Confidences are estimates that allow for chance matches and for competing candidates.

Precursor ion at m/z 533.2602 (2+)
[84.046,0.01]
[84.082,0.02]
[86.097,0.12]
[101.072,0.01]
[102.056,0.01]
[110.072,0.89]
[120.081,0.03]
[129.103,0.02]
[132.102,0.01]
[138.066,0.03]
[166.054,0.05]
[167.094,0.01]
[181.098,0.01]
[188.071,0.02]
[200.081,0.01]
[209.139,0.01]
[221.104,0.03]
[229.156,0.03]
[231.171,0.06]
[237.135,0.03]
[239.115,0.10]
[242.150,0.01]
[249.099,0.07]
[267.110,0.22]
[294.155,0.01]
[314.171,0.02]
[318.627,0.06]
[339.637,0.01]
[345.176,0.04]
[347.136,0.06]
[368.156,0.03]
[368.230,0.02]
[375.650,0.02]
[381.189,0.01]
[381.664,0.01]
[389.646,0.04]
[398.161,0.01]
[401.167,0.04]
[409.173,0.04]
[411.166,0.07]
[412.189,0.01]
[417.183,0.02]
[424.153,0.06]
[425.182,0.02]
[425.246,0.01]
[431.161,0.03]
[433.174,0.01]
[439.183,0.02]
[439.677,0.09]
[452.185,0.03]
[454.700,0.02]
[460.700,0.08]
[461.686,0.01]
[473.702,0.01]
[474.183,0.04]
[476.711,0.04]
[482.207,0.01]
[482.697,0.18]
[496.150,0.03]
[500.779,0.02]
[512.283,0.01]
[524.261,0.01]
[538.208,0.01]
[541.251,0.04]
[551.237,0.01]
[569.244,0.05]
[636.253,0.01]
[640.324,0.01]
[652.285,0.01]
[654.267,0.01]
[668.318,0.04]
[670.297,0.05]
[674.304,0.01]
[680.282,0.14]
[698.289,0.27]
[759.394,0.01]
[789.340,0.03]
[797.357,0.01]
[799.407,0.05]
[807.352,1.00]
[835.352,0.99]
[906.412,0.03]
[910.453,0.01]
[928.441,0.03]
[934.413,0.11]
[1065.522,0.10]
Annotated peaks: 132.102 [y1 +I], 231.171 [y2 +V], 368.230 [y3 +H], 425.246 [y4 +G], 512.283 [y5 +S], 799.407 [y7 +TW], 928.441 [y8 +E], 267.110 [b2 +HE], 368.156 [b3 +T], 698.289 [b6 +WSG], 835.352 [b7 +H], 934.413 [b8 +V], 910.453 [y8-H2O], 249.099 [b2-H2O], 680.282 [b6-H2O], 409.173 [b7-H2O²⁺], 239.115 [a2], 670.297 [a6], 807.352 [a7], 524.261 [p-H2O²⁺], 209.139 [internal HV-CO], 237.135 [internal HV], 294.155 [internal GHV], 381.189 [internal SGHV], 84.046 [immonium E-H2O], 86.097 [immonium L/I], 102.056 [immonium E], 110.072 [immonium H]
Suggested sequence: HETWSGHVI
Confidence: 0.99
Also possible: n/a
Molecular formula: C48H68N14O14
Share of listed intensity explained: 71%
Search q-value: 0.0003
Measured neutral mass: 1064.506 Da

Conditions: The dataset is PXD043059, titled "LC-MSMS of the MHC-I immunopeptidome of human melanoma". The biological material was derived from Homo sapiens. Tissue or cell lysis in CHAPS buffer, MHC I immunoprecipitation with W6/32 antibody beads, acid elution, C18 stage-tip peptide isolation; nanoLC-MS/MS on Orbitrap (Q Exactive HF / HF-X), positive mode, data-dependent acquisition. Experimental condition: extract: MHC class I immunoprecipitated peptides. Prep note: protease digestion skipped.